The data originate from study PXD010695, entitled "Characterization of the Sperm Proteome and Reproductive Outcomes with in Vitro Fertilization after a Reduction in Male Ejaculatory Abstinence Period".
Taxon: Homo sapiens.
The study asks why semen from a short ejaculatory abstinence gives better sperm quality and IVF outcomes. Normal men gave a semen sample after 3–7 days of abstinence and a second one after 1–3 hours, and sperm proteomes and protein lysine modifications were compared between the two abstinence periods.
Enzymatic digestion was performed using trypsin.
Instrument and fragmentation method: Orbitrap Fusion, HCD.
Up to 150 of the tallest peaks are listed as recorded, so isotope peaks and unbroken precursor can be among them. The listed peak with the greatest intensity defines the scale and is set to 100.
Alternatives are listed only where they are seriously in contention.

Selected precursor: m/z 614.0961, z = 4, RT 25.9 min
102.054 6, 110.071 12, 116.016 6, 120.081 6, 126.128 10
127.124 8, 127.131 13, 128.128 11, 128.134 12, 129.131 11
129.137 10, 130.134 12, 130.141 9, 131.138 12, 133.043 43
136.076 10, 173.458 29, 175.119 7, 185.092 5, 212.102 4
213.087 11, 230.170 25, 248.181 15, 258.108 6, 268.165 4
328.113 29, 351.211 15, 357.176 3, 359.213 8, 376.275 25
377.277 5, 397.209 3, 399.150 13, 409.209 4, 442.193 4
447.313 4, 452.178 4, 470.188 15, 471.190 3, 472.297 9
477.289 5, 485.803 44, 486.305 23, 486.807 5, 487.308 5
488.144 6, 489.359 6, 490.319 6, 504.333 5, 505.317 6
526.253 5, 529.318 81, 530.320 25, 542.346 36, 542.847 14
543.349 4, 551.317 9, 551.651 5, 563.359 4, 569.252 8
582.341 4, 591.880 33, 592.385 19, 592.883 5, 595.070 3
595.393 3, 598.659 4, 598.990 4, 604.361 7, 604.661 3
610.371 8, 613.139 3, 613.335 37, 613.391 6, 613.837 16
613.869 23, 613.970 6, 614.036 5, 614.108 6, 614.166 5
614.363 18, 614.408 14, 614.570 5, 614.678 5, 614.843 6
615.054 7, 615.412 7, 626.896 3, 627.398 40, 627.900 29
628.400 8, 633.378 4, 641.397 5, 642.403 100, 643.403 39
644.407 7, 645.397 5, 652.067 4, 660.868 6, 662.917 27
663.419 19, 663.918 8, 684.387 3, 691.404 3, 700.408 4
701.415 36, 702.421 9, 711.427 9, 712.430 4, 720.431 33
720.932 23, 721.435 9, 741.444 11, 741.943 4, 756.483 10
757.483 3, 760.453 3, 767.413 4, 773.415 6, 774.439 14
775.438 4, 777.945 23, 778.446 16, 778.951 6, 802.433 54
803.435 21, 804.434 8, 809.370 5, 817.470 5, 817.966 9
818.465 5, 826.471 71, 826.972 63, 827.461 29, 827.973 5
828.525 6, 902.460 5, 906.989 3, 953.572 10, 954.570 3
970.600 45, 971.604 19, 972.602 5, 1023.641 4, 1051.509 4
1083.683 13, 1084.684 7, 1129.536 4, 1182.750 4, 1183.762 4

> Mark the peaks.
imm. E = 102.054, tag reporter = 126.128, tag reporter = 127.124, tag reporter = 127.131, tag reporter = 128.128, tag reporter = 128.134, tag reporter = 129.131, tag reporter = 129.137, tag reporter = 130.134, tag reporter = 130.141, tag reporter = 131.138, imm. C(cam) = 133.043, y1 = 175.119, int. PD-CO = 185.092, int. PD = 213.087, tag ion = 230.170, int. DAA = 258.108, int. PDD = 328.113, int. DAAV = 357.176, b1 = 359.213, int. PDDA = 399.150, int. PDDAA = 470.188, int. PDDAA iso1 = 471.190, b2 = 472.297, y6-NH3(2+) = 477.289, y6(2+) = 485.803, y6(2+) iso1 = 486.305, y6(2+) iso2 = 486.807, y6(2+) iso3 = 487.308, int. C[Carbamidomethyl]PDD = 488.144, b3 = 529.318, b3 iso1 = 530.320, y7(2+) = 542.346, y7(2+) iso1 = 542.847, y7(2+) iso2 = 543.349, y13(3+) = 551.317, y13(3+) iso1 = 551.651, y8(2+) = 591.880, y8(2+) iso1 = 592.385, y8(2+) iso2 = 592.883, y14(3+) = 604.661, a4 = 614.408, y9(2+) = 627.398, y9(2+) iso1 = 627.900, y9(2+) iso2 = 628.400, b4 = 642.403, b4 iso1 = 643.403, b4 iso2 = 644.407, y10(2+) = 662.917, y10(2+) iso1 = 663.419, y10(2+) iso2 = 663.918, y11-H2O(2+) = 711.427, y11(2+) = 720.431, y11(2+) iso1 = 720.932, y11(2+) iso2 = 721.435, a5 = 774.439, a5 iso1 = 775.438, y12(2+) = 777.945, y12(2+) iso1 = 778.446, y12(2+) iso2 = 778.951, b5 = 802.433, b5 iso1 = 803.435, b5 iso2 = 804.434, y13-H2O(2+) = 817.470, y13-H2O(2+) iso1 = 817.966, y13-H2O(2+) iso2 = 818.465, y13(2+) = 826.471, y13(2+) iso1 = 826.972, y6-NH3 = 953.572, y6-NH3 iso1 = 954.570, y6 = 970.600, y6 iso1 = 971.604, y6 iso2 = 972.602, y7 = 1083.683, y7 iso1 = 1084.684, b8 = 1129.536, y8 = 1182.750, y8 iso1 = 1183.762

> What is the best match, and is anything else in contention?
[TMT6plex]-ELGIC[Carbamidomethyl]PDDAAVIPIK[TMT6plex]NNR
Certainty: very high, 99%

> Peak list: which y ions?
y1, y6, y7, y8, y9, y10, y11, y12, y13 and y14.